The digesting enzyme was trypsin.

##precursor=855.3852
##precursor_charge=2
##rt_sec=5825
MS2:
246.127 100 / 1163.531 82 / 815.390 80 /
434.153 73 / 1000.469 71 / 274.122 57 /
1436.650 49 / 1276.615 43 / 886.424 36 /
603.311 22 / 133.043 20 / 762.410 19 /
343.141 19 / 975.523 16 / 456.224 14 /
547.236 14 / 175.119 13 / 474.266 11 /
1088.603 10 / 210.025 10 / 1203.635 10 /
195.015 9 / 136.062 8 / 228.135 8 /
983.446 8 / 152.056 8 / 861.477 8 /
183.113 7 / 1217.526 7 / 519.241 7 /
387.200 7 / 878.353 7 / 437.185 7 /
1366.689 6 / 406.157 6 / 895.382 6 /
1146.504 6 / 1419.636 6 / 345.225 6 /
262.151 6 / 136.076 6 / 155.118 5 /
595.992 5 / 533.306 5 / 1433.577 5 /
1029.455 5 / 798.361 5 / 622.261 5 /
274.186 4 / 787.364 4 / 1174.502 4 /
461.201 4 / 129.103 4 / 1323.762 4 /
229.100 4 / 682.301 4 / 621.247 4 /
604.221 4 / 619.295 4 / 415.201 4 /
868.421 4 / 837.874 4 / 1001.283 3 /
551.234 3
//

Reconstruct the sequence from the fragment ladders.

Precursor neutral mass is 1708.756 Da (m/z 855.3852, charge state 2+).

y ions: C-terminus first, starting mass water plus a proton (19.018):
y1 175.119: +156.101 = R
y2 274.186: +99.067 = V
y3 345.225: +71.039 = A
y4 474.266: +129.041 = E
y5 603.311: +129.045 = E
y7 815.390: +212.079 = possibly D + P (order not shown)
y8 886.424: +71.034 = A
y9 1000.469: +114.045 = N
y10 1163.531: +163.062 = Y
y11 1276.615: +113.084 = L/I
y12 1436.650: +160.035 = C(+57.02)
The gap from the last y ion to the whole peptide (MH+) is 273.11, which corresponds to possibly C(+57.02) + L/I, or S + W (order not shown)

b ladder (N-terminus first), start = proton (1.007):
b2 274.122: +273.115 = possibly C(+57.02) + L/I, or S + W (order not shown)
b3 434.153: +160.031 = C(+57.02)
b4 547.236: +113.083 = L/I
b? 895.382: +348.146 = an unassigned stretch

These steps get as far as <gap 273.115>C(cam)LYNA<gap 212.079>EEAVR, leaving the gaps open. L = Leu or Ile.

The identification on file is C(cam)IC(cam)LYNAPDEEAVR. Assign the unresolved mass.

273.115 = C(cam)I (calculated 273.115)
212.079 = PD (calculated 212.080)
Total: 1708.755 Da calculated, 1708.756 Da from the precursor.

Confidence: 99%
Annotated peaks: y(1)+ +R 175.12; y(2)+ +V 274.19; y(3)+ +A 345.23; y(4)+ +E 474.27; y(5)+ +E 603.31; y(7)+ +PD 815.39; y(8)+ +A 886.42; y(9)+ +N 1000.47; y(10)+ +Y 1163.53; y(11)+ +L 1276.62; y(12)+ +C(cam) 1436.65; b(2)+ +C(cam)I 274.12; b(3)+ +C(cam) 434.15; b(4)+ +L 547.24; b(7)+ +YNA 895.38; y(7)-NH3+ 798.36; y(8)-H2O+ 868.42; y(9)-NH3+ 983.45; y(10)-NH3+ 1146.50; b(7)-NH3+ 878.35; a(1)+ 133.04; a(2)+ 246.13; a(3)+ 406.16; a(4)+ 519.24; C(cam)LY internal 437.19; Y immonium 136.08
Probably co-isolated: LNDYDLNVTQATVSR [z=2] - b(2)+ 228.14; y(2)+ 262.15; y(5)+ 533.31; b(5)+ 621.25; y(7)+ 762.41; y(8)+ 861.48; y(9)+ 975.52; y(10)+ 1088.60; y(11)+ 1203.64; y(12)+ 1366.69